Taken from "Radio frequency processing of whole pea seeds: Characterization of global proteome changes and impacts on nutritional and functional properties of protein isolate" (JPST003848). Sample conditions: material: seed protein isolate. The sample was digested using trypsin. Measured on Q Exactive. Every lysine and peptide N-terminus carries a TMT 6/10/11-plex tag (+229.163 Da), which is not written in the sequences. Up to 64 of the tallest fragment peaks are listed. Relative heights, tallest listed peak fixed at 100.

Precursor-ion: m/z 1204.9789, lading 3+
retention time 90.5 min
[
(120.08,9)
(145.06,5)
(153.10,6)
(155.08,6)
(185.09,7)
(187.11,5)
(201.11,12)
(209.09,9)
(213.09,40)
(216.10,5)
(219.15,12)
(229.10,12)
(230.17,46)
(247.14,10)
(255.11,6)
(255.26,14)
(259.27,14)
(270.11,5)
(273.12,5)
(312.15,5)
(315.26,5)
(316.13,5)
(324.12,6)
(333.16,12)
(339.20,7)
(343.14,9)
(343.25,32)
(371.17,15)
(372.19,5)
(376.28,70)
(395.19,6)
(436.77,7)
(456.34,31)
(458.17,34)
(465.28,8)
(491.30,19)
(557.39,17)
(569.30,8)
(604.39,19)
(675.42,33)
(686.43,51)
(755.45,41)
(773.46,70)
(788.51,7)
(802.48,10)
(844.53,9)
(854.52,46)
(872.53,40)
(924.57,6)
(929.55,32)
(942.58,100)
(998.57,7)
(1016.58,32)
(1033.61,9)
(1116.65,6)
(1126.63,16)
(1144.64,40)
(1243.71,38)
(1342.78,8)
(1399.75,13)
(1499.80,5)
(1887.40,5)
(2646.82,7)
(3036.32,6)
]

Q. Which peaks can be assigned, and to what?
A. 376.28: y1 +K | 491.30: y2 +D | 604.39: y3 +L | 675.42: y4 +A | 788.51: y5 +L | 942.58: y7 +PG | 1399.75: y11 | 343.25: b1 +L | 456.34: b2 +I | 557.39: b3 +T | 686.43: b4 +E | 773.46: b5 +S | 872.53: b6 +V | 929.55: b7 +G | 1016.58: b8 +S | 1144.64: b9 +Q | 1243.71: b10 +V | 1342.78: b11 +V | 924.57: y7-H2O | 755.45: b5-H2O | 854.52: b6-H2O | 998.57: b8-H2O | 1126.63: b9-H2O | 315.26: a1 | 844.53: a6 | 1116.65: a9 | 145.06: int GS | 155.08: int PG | 185.09: int PD-CO | 187.11: int SV | 201.11: int PM-CO | 213.09: int PD | 216.10: int SQ | 219.15: int FV-CO | 229.10: int PM | 247.14: int FV | 255.11: int GSQ-H2O | 270.11: int DPG | 273.12: int GSQ | 312.15: int PDV | 333.16: int GQF | 339.20: int PGLA | 343.14: int PMN | 372.19: int VGSQ | 458.17: int PMND | 120.08: immonium F | 230.17: intact tag

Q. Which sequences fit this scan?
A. LITESVGSQVVGQFVEPDVPMNDPGLALDK, probability 0.99